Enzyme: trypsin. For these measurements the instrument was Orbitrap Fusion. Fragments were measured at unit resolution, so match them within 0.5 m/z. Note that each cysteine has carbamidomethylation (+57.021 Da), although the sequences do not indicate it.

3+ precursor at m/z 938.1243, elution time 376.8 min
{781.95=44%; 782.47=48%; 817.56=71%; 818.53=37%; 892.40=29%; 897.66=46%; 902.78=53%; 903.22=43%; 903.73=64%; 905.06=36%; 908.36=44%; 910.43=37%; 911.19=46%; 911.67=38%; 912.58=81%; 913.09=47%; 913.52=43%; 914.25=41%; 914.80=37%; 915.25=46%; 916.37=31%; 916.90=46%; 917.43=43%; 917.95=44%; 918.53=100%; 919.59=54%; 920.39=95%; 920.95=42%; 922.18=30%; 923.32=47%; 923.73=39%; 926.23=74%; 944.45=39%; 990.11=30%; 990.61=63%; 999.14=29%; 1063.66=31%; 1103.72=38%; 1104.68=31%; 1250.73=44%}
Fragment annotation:
781.95  b14++
817.56  y8+
818.53  y8+ M+1
918.53  y9+
919.59  y9+ M+1
990.11  y18++
990.61  b9+
1063.66  y19++
1103.72  y11+
1104.68  y11+ M+1
1250.73  y12+
Proposed sequence: AGPYGQLFRPDNFVFGQTGAGNNWAK
How sure: 85%
Close rivals: none close
Modified residues: none | Formula: C129H182N36O36 | Calculated monoisotopic mass: 2811.3517 Da | Error: -0.2 ppm | Intensity explained: 29%